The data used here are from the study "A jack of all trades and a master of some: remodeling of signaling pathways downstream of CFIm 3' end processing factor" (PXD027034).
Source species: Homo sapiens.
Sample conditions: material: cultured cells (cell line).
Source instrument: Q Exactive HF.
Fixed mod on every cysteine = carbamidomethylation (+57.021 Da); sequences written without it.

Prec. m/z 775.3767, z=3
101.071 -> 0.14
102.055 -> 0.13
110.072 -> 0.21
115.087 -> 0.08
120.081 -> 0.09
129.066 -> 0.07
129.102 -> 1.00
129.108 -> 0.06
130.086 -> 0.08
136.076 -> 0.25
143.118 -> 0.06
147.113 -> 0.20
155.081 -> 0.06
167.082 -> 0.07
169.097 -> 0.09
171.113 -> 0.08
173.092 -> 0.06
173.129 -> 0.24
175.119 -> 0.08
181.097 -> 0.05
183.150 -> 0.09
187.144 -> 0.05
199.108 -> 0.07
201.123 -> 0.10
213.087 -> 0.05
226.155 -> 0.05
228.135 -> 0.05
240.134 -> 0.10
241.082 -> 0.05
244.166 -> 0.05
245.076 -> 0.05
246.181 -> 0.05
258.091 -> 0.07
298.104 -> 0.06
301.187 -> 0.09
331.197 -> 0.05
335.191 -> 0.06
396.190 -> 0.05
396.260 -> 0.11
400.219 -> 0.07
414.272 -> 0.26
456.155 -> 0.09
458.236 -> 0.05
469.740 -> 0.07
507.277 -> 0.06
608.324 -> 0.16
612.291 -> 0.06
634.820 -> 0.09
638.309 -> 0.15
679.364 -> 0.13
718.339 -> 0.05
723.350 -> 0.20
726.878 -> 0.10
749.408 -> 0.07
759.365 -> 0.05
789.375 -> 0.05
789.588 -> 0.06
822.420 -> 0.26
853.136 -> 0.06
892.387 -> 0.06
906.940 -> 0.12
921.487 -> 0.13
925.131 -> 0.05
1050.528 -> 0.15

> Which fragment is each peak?
102.055,imm(E)
129.102,y1-H2O
130.086,y1-NH3
147.113,y1
155.081,b2-H2O
173.092,b2
301.187,b3
335.191,y3
396.260,b4-H2O
414.272,b4
507.277,y5
608.324,y6
679.364,y13++
723.350,y7
822.420,y8
906.940,y17-H3PO4++
921.487,y9
1050.528,y10

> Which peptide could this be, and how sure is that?
ATKIPCES[Phospho]PPLEVVDTTASTK (firm, 99%)

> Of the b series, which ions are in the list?
b2, b3 and b4.

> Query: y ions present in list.
y1, y3, y5, y6, y7, y8, y9, y10 and y13.

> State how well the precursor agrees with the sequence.
The computed m/z is 775.3746; the error is therefore +2.8 ppm.